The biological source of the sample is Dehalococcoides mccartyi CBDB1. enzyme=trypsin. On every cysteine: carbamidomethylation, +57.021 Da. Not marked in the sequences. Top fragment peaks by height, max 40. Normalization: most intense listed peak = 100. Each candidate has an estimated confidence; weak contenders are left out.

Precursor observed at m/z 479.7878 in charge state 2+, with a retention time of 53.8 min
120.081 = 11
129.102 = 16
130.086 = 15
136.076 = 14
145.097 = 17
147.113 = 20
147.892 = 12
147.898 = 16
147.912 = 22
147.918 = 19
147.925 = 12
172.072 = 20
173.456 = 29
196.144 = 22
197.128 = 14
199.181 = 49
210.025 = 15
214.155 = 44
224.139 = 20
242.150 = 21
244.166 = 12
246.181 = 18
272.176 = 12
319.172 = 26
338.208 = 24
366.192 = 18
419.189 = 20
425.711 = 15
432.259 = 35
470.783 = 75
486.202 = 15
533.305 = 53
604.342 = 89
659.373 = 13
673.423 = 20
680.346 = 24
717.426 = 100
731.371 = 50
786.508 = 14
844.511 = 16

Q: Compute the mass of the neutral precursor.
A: 957.561 Da, where the mass equals 2 times (m/z − 1.00728).

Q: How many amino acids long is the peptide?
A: Length: 9 residues.

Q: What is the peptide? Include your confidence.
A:
- QLLATLSGR [almost certain]

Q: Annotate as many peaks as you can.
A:
mz,ion
214.16,a2
224.14,b2-18
242.15,b2
319.17,y3
338.21,b3-17
432.26,y4
470.78,precursor-18(2+)
533.31,y5
604.34,y6
717.43,y7

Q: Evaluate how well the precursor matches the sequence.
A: A theoretical m/z of 479.7876 puts the error at +0.3 ppm.

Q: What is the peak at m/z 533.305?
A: The annotation at m/z 533.305 is y5, which stands for the last 5 residues (TLSGR), charge 1+.

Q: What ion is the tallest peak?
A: m/z 717.426 is identified as y7, representing the last 7 residues (LATLSGR), charge 1+.